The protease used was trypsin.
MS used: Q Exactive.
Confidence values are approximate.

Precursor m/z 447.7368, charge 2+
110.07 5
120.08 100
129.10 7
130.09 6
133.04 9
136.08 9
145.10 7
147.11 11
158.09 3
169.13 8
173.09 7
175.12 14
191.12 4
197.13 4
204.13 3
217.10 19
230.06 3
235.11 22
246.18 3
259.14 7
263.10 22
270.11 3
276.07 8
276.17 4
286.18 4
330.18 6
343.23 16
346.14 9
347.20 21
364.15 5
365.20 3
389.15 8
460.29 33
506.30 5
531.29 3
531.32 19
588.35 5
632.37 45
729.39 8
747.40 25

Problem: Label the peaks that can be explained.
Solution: 175.12 is y1; 276.17 is y2; 347.20 is y3; 460.29 is y4; 531.32 is y5; 632.37 is y6; 747.40 is y7; 263.10 is b2; 364.15 is b3; 158.09 is y1-17; 259.14 is y2-17; 330.18 is y3-17; 729.39 is y7-18; 365.20 is y7-18^2; 346.14 is b3-18; 235.11 is a2; 145.10 is int. TA-28; 173.09 is int. TA; 286.18 is int. TAL; 120.08 is immonium F

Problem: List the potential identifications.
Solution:
  FDTALATR, probability 99%

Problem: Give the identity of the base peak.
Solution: The ion immonium F accounts for m/z 120.08: the immonium ion of phenylalanine.

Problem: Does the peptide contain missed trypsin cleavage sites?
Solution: Missed cleavages: none.

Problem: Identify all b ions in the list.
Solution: b2 and b3.